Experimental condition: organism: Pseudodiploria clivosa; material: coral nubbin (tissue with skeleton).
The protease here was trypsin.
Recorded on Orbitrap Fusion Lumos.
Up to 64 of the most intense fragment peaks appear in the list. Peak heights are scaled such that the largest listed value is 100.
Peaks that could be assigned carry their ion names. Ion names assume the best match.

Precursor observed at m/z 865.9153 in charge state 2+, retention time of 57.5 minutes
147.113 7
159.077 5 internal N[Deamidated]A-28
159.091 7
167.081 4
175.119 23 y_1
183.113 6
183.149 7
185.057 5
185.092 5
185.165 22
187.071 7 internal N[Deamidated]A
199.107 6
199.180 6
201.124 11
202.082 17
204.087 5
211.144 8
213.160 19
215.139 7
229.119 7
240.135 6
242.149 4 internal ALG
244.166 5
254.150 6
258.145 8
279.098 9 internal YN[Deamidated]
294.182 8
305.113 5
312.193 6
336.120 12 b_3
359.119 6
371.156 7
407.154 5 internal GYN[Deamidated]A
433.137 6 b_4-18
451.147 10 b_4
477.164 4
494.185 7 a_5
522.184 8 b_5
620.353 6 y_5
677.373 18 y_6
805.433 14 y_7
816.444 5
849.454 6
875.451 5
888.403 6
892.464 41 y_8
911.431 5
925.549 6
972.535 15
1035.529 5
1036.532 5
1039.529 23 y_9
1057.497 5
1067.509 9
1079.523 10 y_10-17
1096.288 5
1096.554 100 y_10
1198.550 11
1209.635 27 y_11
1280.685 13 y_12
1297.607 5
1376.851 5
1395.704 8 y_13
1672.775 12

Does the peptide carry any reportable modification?
Yes, record deamidation on N1 and deamidation on N4.

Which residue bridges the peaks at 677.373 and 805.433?
The gap is 128.060, which matches glutamine (Q), residue mass 128.059.

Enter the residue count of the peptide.
16 residues.

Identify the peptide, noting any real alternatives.
N[Deamidated]GYN[Deamidated]ALGFSQGGQFLR
Probability: 0.95

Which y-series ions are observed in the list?
y1, y5, y6, y7, y8, y9, y10, y11, y12 and y13.

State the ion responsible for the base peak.
m/z 1096.554 is due to y_10, that is, the last 10 residues (GFSQGGQFLR), charge 1+.

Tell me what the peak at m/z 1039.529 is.
m/z 1039.529, ion y_9, the last 9 residues (FSQGGQFLR), charge 1+.